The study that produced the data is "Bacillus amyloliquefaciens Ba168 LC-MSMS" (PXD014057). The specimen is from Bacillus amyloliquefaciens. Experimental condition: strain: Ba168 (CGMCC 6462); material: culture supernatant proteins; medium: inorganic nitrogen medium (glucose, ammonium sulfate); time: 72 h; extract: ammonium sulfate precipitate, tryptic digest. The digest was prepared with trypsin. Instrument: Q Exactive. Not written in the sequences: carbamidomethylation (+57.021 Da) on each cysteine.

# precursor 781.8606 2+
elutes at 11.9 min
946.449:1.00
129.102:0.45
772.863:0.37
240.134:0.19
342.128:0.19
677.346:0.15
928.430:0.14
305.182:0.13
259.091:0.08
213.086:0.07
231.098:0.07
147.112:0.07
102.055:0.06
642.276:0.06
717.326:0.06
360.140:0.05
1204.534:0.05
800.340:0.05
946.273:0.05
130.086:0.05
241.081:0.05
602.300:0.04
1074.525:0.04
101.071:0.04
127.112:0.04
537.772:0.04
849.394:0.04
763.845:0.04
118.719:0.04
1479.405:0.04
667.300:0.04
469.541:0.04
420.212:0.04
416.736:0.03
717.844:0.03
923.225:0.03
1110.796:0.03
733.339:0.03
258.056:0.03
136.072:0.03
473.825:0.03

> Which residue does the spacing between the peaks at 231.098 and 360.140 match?
A residue mass of 129.043, that of glutamate (E), matches the observed gap of 129.042.

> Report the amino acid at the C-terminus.
K = lysine.

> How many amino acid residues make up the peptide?
Its length is 14 residues.

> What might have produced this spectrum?
ETEEKPGDKEDGTK (0.99)

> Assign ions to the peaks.
a1 (102.055), y1-H2O (129.102), y1-NH3 (130.086), y1 (147.112), b2-H2O (213.086), b2 (231.098), int(EE-H2O) (241.081), int(EE) (259.091), y3 (305.182), b3-H2O (342.128), b3 (360.140), y4 (420.212), y10^2 (537.772), y11^2 (602.300), int(PGDKED) (642.276), y6 (677.346), precursor-H2O^2 (772.863), y8 (849.394), y9-H2O (928.430), y9 (946.449)

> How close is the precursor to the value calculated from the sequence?
m/z calculated: 781.8627. Resulting error: -2.6 ppm.

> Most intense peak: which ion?
The ion y9 gives the peak at m/z 946.449; it corresponds to the last 9 residues (PGDKEDGTK), charge 1+.

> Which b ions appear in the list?
b2 and b3.